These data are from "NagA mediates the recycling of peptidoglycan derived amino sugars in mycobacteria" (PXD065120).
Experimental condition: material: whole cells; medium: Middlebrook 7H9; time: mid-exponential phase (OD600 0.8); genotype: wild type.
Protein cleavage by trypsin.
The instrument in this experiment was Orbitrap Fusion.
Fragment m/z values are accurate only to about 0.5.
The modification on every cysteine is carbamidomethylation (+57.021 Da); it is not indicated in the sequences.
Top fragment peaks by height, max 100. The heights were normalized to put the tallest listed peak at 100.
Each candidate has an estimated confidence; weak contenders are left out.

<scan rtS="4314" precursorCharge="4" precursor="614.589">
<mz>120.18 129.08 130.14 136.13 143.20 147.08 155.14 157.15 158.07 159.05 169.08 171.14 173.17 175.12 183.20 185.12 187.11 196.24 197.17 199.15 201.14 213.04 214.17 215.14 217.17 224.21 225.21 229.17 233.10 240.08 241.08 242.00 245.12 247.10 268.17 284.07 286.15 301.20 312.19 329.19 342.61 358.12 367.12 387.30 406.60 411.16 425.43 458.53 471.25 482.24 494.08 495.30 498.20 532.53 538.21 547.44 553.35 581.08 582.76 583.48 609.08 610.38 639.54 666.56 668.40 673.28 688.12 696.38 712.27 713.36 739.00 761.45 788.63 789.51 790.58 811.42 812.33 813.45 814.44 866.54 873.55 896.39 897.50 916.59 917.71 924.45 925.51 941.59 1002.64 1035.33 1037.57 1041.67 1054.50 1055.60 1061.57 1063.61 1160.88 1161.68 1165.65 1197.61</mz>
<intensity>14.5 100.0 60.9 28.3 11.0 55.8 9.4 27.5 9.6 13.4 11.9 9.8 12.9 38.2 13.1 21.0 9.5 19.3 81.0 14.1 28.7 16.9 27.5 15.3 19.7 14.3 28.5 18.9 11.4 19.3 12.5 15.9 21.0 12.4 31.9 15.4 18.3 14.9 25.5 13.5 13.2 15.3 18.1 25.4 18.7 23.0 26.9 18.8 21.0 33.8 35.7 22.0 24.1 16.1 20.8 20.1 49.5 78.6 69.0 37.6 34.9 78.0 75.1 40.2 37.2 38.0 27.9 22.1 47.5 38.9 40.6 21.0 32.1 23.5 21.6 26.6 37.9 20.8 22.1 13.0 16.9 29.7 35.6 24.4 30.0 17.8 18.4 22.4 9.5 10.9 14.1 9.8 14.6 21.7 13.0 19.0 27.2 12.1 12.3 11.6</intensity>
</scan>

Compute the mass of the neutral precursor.
Applying (m/z − 1.00728) × 4 yields 2454.327 Da.

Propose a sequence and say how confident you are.
QIEQIRDAVELPFLHKDLYK - high

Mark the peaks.
120.18	imm. F
129.08	y1-H2O
136.13	imm. Y
147.08	y1
214.17	a2
224.21	b2-H2O
242.00	b2
532.53	y8^2+
538.21	y4
581.08	y9^2+
610.38	p-H2O^4+
639.54	b11-H2O^2+
666.56	y5
739.00	y18^3+
916.59	y7
1063.61	y8